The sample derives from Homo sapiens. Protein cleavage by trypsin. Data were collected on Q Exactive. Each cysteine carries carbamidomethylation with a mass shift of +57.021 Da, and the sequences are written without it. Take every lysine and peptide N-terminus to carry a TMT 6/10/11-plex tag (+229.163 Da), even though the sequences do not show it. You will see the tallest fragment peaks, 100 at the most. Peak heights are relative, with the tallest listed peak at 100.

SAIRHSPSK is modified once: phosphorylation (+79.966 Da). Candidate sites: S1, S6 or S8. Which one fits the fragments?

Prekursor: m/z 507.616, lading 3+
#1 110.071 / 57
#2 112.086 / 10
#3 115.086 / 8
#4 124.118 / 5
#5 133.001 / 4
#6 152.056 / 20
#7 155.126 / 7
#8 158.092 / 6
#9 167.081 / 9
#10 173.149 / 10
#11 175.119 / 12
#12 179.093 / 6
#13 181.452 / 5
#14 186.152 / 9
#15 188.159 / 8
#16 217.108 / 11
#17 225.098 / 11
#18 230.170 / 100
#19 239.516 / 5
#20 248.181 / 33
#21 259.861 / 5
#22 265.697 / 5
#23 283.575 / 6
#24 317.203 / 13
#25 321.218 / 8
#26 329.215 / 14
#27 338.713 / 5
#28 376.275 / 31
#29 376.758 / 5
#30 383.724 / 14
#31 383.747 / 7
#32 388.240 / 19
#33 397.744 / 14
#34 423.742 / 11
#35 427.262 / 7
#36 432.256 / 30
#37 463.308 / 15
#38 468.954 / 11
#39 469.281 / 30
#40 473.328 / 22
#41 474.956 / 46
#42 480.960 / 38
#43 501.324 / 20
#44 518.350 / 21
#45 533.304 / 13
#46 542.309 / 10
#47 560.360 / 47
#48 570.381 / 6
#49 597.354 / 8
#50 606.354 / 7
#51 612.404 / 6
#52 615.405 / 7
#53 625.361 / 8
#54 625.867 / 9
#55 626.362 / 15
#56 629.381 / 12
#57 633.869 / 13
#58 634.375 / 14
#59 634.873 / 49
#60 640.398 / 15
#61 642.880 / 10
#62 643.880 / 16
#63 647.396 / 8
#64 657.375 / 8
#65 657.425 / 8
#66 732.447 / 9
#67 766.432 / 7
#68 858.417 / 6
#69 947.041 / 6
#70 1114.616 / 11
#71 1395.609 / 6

Modification at S6 explains y2+ at 463.308 and y3+ at 560.360; modification at S8 does not. Ion evidence (b2+ at 388.240, b5++ at 397.744 and b3+ at 501.324) fits S6, not S1. The position is S6, as in SAIRHS[Phospho]PSK.

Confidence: near certain, 99%
Fragment assignments:
ion	m/z
y1+	376.28
y2+	463.31
y3+	560.36
b1+	317.20
b2+	388.24
b3+	501.32
b4+	657.43
b4++	329.22
b5++	397.74
y4-H3PO4+	629.38
y5-H3PO4++	383.72
b4-NH3+	640.40
b6-H3PO4++	432.26
a3+	473.33
p-H3PO4+++	474.96
imm H	110.07
imm R-NH3	112.09
tag ion	230.17